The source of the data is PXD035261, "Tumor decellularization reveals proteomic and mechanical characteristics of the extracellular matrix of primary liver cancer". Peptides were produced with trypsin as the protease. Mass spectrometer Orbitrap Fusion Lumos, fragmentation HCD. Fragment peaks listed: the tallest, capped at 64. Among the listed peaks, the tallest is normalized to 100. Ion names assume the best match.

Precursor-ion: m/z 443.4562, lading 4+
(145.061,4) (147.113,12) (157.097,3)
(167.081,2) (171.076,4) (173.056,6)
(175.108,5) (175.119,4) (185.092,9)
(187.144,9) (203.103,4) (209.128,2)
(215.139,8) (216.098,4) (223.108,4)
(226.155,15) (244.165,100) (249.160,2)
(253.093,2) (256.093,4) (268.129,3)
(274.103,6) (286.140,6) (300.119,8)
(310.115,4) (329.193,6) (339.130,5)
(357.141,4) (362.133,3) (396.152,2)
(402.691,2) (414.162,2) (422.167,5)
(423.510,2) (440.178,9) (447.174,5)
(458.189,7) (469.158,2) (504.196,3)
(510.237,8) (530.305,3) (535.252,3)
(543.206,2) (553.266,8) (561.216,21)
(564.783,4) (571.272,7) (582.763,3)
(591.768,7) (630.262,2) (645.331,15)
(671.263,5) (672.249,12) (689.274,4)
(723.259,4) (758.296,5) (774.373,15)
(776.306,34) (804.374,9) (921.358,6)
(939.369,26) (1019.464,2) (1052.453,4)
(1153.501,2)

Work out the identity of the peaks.
147.113: y1+ +K
244.165: y2+ +P
804.374: y8+
402.691: y8++
1019.464: y10+ +SQ
510.237: y10++
591.768: y11++ +Y
173.056: b2+ +GD
274.103: b3+ +T
226.155: y2-H2O+
582.763: y11-H2O++
256.093: b3-H2O+
357.141: b4-H2O+
458.189: b5-H2O+
571.272: b6-H2O+
145.061: a2+
310.115: GHD internal
447.174: HGHD internal

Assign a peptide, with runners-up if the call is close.
GDTTTLYSQGGHGHDPK
Estimated confidence: confident, 99%
Other candidates: none close

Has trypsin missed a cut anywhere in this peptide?
Missed sites: 0.

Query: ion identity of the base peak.
The ion y2+ gives the peak at m/z 244.165; it corresponds to the last 2 residues (PK), charge 1+.

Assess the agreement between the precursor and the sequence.
A theoretical m/z of 443.4565 puts the error at -0.7 ppm.